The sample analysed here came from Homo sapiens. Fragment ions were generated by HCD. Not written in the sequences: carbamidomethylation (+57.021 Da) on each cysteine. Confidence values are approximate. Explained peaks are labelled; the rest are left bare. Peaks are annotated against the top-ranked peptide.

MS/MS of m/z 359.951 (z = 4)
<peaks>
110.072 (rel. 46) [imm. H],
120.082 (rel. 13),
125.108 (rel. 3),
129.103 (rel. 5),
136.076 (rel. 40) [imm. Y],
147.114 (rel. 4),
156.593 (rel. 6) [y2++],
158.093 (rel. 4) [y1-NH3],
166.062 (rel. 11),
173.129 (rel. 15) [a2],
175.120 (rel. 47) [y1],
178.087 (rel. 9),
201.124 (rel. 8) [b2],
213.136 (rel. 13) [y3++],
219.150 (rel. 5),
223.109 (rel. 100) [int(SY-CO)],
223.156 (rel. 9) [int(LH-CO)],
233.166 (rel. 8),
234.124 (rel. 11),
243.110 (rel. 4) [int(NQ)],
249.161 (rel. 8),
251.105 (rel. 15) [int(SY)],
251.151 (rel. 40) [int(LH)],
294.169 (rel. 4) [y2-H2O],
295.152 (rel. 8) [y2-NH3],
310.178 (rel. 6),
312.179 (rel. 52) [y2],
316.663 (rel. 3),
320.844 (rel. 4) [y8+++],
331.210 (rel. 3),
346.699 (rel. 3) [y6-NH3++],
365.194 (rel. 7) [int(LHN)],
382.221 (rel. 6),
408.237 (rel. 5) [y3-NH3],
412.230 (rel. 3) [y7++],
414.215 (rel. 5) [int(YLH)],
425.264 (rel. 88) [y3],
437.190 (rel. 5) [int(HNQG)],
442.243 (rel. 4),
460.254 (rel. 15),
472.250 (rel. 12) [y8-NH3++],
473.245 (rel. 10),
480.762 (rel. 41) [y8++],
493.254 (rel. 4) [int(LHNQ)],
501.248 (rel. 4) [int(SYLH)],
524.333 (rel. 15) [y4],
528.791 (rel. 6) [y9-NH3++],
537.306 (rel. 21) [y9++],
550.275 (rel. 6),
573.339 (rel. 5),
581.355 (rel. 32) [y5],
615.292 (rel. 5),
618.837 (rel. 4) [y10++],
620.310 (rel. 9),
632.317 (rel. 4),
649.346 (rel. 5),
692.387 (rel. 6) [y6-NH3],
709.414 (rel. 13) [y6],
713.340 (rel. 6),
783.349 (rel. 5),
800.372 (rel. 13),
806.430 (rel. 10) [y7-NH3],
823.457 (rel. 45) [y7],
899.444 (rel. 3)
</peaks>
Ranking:
- LSYLHNQGVIHR: confident, 99%
Mods: none | Chemical formula: C64H101N21O17 | Matched intensity: 80% | Protein: Serine/threonine-protein kinase PAK 5 (PAK5, Q9P286) | Protein positions: 556-567 | Neutral mass: 1435.775 Da | Order not shown by the fragments: L1-S2